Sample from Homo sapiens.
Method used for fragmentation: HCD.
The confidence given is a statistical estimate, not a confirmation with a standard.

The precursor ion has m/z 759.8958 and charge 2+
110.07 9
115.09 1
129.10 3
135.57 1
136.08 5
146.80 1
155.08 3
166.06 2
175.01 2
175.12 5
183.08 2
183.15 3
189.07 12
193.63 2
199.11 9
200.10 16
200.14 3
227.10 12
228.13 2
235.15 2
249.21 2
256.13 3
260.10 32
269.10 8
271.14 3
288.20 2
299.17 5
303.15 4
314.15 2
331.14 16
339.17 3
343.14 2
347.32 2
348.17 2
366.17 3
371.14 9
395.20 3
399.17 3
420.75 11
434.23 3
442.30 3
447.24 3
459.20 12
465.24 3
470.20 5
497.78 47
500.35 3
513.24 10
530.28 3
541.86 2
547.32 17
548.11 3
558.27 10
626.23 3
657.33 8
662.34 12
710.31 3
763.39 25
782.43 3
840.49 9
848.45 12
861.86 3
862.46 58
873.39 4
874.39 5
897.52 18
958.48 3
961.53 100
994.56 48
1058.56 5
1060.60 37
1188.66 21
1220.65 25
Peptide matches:
- MGAAQVVVTDLSATR: high
Chemical formula: C63H111N19O22S; Calculated mass: 1517.7872 Da; Bonds covered: 11 of 14; Taxon: Homo sapiens; Residues whose order the peaks leave open: M1-G2, S12-T14
Matched peaks:
y9 961.53
y8 862.46
y10 1060.60
b3 260.10
y7 763.39
y11 1188.66
y5 547.32
b4 331.14
internal AQ 200.10
y6 662.34
b5 459.20
b2 189.07
b6 558.27
y1 175.12
internal AQV 299.17
a4 303.15
y4 434.23
a6 530.28
internal AAQ 271.14
internal QV-CO 200.14
internal QV 228.13